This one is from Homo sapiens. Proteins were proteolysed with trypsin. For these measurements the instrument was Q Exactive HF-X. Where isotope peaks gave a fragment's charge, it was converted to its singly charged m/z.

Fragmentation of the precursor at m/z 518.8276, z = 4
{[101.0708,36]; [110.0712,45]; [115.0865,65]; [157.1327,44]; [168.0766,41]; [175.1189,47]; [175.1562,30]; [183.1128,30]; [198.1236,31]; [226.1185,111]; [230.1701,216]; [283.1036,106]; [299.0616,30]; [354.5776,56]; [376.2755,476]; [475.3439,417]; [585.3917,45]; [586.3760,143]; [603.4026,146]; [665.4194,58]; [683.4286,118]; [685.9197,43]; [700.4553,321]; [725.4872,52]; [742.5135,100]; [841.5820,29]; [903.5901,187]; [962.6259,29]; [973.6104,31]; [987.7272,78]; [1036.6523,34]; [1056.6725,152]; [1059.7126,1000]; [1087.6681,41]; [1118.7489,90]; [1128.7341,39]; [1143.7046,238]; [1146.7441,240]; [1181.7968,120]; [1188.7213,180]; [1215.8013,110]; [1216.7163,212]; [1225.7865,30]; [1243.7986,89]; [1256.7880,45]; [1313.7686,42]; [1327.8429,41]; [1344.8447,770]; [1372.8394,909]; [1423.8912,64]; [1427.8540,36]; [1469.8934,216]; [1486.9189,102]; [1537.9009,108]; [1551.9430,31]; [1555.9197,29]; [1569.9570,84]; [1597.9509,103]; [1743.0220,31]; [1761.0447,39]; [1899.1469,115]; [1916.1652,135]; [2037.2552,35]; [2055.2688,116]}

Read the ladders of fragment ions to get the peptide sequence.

Precursor at m/z 518.8276 and 4+, hence neutral mass 2071.281 Da.

y series, C-terminal residue first, counted from water plus a proton (19.018):
y1 376.2755: +357.2577 = K(+229.16)
y2 475.3439: +99.0684 = V
y3 603.4026: +128.0587 = Q
y4 700.4553: +97.0527 = P
Going from the last y ion to the whole peptide (MH+): 1371.83 = an unresolved gap

b series, N-terminal residue first, counted from a proton (1.007):
b? 1059.7126: +1058.7053 = an unresolved gap
b? 1146.7441: +87.0315 = S
b? 1243.7986: +97.0545 = P
b? 1372.8394: +129.0408 = E
b? 1469.8934: +97.0540 = P
b? 1597.9509: +128.0575 = Q
Difference between MH+ less water and the last b ion: 456.33 = tentatively K(+229.16) + V, order unknown

Sequence with mass gaps: [1058.7053]SPEPQVK(+229.16).

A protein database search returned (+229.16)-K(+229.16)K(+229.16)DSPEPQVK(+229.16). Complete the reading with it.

1058.7053 Da is (+229.16)-K(+229.16)K(+229.16)D, whose residues add up to 1058.706.
Peptide mass: 2071.281 Da (calculated).

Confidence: high, 99%
Assigned peaks: 101.07 [imm(Q)], 198.12 [int(PQ-CO)], 226.12 [int(PQ)], 230.17 [cleaved tag], 376.28 [y1], 475.34 [y2], 585.39 [y3-H2O], 586.38 [y3-NH3], 603.40 [y3], 683.43 [y4-NH3], 700.46 [y4], 1036.65 [precursor²⁺], 1059.71 [b3], 1118.75 [a4], 1128.73 [b4-H2O], 1146.74 [b4], 1215.80 [a5], 1225.79 [b5-H2O], 1243.80 [b5], 1344.84 [a6], 1372.84 [b6], 1469.89 [b7], 1569.96 [a8], 1597.95 [b8]